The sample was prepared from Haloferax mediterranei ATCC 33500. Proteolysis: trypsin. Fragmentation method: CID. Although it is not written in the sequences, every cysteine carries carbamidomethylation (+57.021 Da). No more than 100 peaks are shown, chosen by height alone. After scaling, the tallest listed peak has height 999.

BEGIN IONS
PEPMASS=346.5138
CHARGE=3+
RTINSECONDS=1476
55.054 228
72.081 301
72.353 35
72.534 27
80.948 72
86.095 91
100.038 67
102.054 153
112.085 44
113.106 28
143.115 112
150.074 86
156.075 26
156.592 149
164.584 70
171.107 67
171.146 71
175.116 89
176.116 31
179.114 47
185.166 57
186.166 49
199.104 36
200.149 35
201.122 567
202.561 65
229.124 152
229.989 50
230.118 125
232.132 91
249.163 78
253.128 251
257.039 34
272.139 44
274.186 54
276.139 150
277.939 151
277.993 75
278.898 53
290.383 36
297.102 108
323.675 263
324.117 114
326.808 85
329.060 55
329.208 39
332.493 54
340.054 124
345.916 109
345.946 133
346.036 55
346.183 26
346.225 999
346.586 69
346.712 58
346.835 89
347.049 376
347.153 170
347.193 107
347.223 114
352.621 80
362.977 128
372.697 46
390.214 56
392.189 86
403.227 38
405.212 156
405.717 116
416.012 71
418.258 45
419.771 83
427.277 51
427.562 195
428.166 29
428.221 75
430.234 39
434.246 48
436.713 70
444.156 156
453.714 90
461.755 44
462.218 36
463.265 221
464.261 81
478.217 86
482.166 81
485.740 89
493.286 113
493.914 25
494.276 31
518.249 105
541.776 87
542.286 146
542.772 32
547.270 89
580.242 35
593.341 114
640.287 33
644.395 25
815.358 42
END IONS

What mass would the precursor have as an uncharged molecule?
The neutral mass is 1036.520 Da, from (m/z − 1.00728) × 3.

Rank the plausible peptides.
DLYKDEVR
Estimated confidence: confident, 99%

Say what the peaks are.
y1+ = 175.116, y2+ = 274.186, y3+ = 403.227, y4+ = 518.249, y5++ = 323.675, y6++ = 405.212, y7++ = 461.755, b3+ = 392.189, a2+ = 201.122, V immonium = 72.081, L/I immonium = 86.095, E immonium = 102.054, R-NH3 immonium = 112.085, y6++ isotope = 405.717

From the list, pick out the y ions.
y1, y2, y3, y4, y5, y6 and y7.

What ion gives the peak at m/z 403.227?
That peak, m/z 403.227, is y3+: the last 3 residues (EVR), charge 1+.

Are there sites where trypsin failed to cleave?
1 skipped, after K4.

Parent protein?
GMP synthase [glutamine-hydrolyzing] subunit B (guaA, I3R7W0), residues 163 to 170.